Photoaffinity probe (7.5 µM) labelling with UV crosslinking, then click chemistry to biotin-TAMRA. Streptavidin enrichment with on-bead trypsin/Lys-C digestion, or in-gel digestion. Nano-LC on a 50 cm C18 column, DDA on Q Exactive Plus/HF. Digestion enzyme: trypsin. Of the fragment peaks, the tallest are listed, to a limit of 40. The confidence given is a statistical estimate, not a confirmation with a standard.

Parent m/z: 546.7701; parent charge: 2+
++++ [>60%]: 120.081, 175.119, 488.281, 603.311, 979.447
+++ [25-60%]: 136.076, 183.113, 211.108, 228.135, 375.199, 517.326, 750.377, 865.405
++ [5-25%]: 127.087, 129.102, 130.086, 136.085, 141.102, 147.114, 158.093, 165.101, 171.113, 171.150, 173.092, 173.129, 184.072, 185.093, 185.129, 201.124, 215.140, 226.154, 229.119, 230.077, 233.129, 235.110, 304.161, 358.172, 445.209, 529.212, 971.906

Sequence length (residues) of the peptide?
Peptide length = 9 residues.

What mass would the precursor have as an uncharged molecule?
In daltons, 1091.526, from (m/z − 1.00728) × 2.

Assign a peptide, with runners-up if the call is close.
INDFDLAER
Assignment confidence: 0.99
Not ruled out: none in contention

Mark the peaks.
175.119 -> y1 | 979.447 -> y8 | 488.281 -> y4 | 120.081 -> immonium F | 603.311 -> y5 | 865.405 -> y7 | 750.377 -> y6 | 228.135 -> b2 | 211.108 -> b2-NH3 | 375.199 -> y3 | 158.093 -> y1-NH3 | 358.172 -> y3-NH3 | 304.161 -> y2 | 230.077 -> int ND | 185.129 -> int LA | 229.119 -> int DL | 201.124 -> int DL-CO

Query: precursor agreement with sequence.
The error is +0.8 ppm relative to the theoretical m/z of 546.7696.

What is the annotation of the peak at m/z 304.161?
The signal at m/z 304.161 corresponds to y2, namely the last 2 residues (ER), charge 1+.

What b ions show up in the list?
b2.